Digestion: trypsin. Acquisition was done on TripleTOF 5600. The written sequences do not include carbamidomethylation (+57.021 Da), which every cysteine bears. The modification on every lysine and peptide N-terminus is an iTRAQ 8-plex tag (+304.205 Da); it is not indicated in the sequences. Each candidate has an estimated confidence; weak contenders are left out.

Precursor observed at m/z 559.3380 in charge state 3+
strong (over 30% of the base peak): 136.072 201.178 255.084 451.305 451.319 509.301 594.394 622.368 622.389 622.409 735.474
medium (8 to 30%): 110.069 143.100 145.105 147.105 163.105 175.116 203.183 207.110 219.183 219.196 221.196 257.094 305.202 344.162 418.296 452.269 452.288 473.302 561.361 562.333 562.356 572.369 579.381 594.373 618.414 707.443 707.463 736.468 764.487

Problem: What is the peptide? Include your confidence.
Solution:
1. FGLIYAGAQK 0.99

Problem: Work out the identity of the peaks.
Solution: 451.319 [y(1)], 452.288 [b(1)], 509.301 [b(2)], 562.356 [y(2)-NH3], 579.381 [y(2)], 594.394 [a(3)], 622.389 [b(3)], 707.443 [y(4)], 735.474 [b(4)]

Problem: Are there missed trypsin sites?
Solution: No missed cleavages.

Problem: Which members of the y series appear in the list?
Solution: y1, y2 and y4.

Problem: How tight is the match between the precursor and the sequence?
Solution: We calculate m/z 559.3379, so the error is +0.2 ppm.

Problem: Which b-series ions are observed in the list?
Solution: b1, b2, b3 and b4.